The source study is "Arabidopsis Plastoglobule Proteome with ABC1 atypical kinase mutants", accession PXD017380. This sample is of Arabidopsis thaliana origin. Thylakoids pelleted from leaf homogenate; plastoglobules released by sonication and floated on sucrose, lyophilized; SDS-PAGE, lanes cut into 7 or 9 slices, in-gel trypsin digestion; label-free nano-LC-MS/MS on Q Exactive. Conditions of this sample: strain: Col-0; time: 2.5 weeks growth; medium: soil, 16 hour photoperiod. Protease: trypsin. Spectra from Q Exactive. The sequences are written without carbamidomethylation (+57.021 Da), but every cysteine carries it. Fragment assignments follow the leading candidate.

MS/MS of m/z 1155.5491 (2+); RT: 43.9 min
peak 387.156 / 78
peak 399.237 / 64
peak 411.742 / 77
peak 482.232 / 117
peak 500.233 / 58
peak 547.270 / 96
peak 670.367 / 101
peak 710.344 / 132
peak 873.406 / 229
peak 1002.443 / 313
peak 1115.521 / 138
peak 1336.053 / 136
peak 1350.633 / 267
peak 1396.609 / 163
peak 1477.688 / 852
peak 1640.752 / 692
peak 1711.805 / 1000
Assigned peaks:
y5 547.270
y6 710.344
y7 873.406
y8 1002.443
y9 1115.521
y13 1477.688
y14 1640.752
y15 1711.805
b5 500.233
b5-H2O 482.232
Best match: EAIGEVAYGASFIEYYAEEAK (very likely)
Modified residues: none
Formula: C106H152N22O36
Monoisotopic mass: 2309.0740 Da
Explained intensity: 80%
Cleavages seen: 9 of 20
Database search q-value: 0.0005
Neutral mass: 2309.084 Da
Order taken from the database: E1-E5, G9-F12, A17-K21